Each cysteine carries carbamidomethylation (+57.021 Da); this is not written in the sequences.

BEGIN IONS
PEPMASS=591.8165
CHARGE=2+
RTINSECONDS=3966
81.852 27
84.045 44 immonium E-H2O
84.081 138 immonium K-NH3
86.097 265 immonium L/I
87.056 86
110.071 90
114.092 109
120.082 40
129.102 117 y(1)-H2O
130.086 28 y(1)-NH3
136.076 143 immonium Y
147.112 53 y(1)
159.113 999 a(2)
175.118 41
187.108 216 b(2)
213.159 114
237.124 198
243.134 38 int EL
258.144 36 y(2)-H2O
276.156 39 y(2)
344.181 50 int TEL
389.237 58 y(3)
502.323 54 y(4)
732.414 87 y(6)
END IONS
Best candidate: SVTYTELLEK - 99%
Mass error: +0.4 ppm
Neutral mass: 1181.618 Da
Order taken from the database: S1-V2, T3-Y4, T5-E6

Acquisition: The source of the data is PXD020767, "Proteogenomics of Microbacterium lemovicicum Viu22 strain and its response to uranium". Sample: Microbacterium sp. LEw-1055. Recorded for this sample: strain: Viu22. Enzyme used for proteolysis: trypsin. The peptides were measured on Q Exactive HF.